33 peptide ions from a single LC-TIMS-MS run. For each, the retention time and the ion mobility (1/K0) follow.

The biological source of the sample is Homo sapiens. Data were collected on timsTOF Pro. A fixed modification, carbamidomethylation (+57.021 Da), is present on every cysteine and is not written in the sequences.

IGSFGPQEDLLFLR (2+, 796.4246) RT 86.8 min; 1/K0 = 1.074
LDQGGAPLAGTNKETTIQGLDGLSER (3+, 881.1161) RT 59.5 min; 1/K0 = 1.015
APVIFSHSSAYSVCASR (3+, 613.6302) RT 45.6 min; 1/K0 = 0.880
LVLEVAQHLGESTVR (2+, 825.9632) RT 58.6 min; 1/K0 = 1.135
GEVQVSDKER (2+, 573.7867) RT 12.5 min; 1/K0 = 0.894
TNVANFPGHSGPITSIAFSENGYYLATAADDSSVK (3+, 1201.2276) RT 82.2 min; 1/K0 = 1.170
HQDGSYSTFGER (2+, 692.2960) RT 23.4 min; 1/K0 = 0.952
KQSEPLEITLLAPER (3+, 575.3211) RT 63.6 min; 1/K0 = 0.875
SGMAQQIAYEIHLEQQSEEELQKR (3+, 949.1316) RT 70.2 min; 1/K0 = 1.124
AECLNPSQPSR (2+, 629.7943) RT 23.8 min; 1/K0 = 0.907
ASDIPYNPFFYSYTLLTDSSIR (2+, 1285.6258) RT 106.6 min; 1/K0 = 1.321
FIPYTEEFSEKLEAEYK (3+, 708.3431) RT 72.5 min; 1/K0 = 0.977
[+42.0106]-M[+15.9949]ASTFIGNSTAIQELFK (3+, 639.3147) RT 82.6 min; 1/K0 = 0.817
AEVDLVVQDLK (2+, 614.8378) RT 61.6 min; 1/K0 = 0.959
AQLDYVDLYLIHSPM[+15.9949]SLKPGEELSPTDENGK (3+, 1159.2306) RT 78.3 min; 1/K0 = 1.195
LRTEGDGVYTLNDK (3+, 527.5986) RT 34.8 min; 1/K0 = 0.797
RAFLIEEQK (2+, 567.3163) RT 31.5 min; 1/K0 = 0.901
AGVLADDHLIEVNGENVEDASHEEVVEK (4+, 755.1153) RT 60.9 min; 1/K0 = 0.994
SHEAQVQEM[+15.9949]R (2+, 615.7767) RT 0.0 min; 1/K0 = 0.860
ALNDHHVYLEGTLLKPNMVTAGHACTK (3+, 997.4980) RT 50.9 min; 1/K0 = 1.094
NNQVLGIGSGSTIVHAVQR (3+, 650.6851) RT 55.0 min; 1/K0 = 0.956
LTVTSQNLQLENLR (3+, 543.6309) RT 60.5 min; 1/K0 = 0.843
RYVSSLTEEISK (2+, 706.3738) RT 38.0 min; 1/K0 = 1.006
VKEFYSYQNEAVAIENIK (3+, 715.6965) RT 61.5 min; 1/K0 = 0.982
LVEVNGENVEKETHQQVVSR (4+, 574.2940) RT 42.7 min; 1/K0 = 0.878
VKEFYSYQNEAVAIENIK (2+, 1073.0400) RT 61.6 min; 1/K0 = 1.210
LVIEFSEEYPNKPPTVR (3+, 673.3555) RT 61.8 min; 1/K0 = 0.912
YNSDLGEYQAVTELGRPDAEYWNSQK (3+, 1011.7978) RT 70.9 min; 1/K0 = 1.043
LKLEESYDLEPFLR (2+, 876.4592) RT 74.3 min; 1/K0 = 1.109
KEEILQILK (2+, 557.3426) RT 50.5 min; 1/K0 = 0.893
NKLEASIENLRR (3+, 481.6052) RT 36.2 min; 1/K0 = 0.808
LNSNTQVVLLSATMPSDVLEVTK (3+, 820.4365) RT 91.0 min; 1/K0 = 0.952
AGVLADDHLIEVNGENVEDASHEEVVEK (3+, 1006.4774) RT 60.9 min; 1/K0 = 1.087